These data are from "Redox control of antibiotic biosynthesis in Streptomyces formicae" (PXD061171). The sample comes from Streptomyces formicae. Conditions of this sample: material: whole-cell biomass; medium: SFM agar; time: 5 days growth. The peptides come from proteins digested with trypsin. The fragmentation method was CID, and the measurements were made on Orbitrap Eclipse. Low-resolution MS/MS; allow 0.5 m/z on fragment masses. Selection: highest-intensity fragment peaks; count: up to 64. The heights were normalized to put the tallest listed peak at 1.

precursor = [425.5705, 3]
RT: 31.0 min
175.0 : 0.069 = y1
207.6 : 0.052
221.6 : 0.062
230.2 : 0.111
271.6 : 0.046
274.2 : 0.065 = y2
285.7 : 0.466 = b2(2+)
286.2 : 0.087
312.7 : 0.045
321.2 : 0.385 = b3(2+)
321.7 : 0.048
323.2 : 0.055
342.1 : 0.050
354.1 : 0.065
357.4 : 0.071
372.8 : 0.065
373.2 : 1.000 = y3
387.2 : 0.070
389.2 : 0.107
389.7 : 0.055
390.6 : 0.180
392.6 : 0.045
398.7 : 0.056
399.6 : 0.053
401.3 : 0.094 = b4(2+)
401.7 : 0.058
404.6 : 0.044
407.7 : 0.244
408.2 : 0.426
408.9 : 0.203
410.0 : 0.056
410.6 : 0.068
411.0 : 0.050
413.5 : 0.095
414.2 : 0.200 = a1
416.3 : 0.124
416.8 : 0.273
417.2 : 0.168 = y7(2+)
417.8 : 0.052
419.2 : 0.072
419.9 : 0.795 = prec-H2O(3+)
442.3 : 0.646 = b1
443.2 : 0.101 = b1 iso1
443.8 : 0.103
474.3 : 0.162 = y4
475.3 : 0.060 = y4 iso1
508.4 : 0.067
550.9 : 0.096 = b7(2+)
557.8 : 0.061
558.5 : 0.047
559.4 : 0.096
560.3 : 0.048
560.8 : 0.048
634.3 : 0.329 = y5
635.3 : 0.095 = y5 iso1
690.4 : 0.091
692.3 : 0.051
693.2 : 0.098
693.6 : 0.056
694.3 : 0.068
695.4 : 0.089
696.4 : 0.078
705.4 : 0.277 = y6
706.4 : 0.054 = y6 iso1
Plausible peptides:
* (tmtpro)-HQAC(cam)TVVR, confident, 99%
PTMs: a TMTpro tag on the N-terminus and carbamidomethylation on C4
Calculated mass: 1273.6886 Da
Mass error: +0.9 ppm
Explained intensity: 55%
Bonds covered: 7 of 7
Cleavage: one end was not made by the enzyme